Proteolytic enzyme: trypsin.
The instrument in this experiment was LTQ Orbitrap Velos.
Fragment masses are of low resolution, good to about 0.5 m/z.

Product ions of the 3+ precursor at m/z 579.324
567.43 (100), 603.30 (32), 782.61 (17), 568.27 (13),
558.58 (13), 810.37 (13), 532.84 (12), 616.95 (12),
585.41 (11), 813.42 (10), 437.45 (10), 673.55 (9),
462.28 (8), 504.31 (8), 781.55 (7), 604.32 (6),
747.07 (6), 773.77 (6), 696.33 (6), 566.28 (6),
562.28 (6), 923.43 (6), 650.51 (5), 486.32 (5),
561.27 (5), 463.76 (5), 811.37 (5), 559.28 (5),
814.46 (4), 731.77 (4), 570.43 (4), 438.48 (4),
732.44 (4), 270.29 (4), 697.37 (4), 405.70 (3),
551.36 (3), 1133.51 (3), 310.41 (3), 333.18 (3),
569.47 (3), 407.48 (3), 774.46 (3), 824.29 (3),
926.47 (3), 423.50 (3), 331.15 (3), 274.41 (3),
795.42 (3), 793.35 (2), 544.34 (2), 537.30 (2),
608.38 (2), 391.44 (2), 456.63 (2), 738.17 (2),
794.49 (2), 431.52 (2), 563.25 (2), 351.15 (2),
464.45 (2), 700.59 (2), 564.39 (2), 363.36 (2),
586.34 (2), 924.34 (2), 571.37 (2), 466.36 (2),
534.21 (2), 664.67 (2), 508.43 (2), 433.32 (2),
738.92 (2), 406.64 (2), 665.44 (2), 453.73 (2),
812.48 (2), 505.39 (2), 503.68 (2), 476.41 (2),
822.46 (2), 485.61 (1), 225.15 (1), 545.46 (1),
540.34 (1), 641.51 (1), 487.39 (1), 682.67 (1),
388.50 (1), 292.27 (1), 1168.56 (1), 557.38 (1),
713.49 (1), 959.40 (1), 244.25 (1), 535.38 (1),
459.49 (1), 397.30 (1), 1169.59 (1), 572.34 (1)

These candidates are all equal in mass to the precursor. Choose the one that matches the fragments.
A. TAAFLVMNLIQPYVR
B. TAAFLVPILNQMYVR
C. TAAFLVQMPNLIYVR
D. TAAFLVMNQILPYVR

Option B. The b and y ions that match come to 14 for A, 22 for B, 15 for C and 13 for D.

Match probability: 99%
Fragment matches:
y(6) 2+: 405.70
y(7) 2+: 462.28
b(9) 2+: 463.76
b(5)-H2O: 486.32
b(5)-H2O isotope: 487.39
b(5): 504.31
b(5) isotope: 505.39
y(9) 2+: 567.43
y(4): 568.27
y(4) isotope: 569.47
b(6): 603.30
b(6) isotope: 604.32
y(10) 2+: 616.95
b(12) 2+: 650.51
y(11) 2+: 673.55
y(5): 696.33
y(12) 2+: 747.07
b(14) 2+: 781.55
y(13) 2+: 782.61
y(6)-NH3: 793.35
b(8)-H2O: 795.42
y(6): 810.37
y(6) isotope: 811.37
b(8): 813.42
b(8) isotope: 814.46
y(7): 923.43
y(7) isotope: 924.34
b(9): 926.47
y(9): 1133.51